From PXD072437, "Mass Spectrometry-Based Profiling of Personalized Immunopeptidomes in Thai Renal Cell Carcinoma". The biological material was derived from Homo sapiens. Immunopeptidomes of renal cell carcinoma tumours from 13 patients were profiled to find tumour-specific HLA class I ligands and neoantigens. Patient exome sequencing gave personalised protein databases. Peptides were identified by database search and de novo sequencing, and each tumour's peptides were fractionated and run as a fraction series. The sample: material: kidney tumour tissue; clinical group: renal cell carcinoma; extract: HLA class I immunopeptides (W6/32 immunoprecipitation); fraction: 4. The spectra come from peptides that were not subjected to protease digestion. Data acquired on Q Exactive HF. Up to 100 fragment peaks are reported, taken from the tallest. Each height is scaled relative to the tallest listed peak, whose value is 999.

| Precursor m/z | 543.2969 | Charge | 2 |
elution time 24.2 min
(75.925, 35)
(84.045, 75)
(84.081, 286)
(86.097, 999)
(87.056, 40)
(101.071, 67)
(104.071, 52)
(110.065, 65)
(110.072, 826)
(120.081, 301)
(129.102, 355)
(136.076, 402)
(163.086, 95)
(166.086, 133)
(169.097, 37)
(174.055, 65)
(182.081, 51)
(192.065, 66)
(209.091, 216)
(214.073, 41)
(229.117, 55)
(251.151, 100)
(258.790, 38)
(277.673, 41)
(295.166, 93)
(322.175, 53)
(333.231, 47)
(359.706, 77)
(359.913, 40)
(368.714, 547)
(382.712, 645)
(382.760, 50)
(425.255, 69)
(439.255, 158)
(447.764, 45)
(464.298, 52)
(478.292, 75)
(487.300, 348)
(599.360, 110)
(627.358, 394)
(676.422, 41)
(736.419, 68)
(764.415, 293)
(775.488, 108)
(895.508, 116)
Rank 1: KTTQAPHRF
Estimated confidence: toss-up, 55%
Alternative assignments: PAPSRPASRF (long shot, 5%)
Observed mass: 1084.579 Da
Explained peaks (first sequence): imm Q-17 = 84.05, imm K-17 = 84.08, imm Q = 101.07, imm H = 110.07, imm F = 120.08, y1 = 166.09, b7^2 = 382.71, a6 = 599.36, b6 = 627.36, a7 = 736.42, b7 = 764.42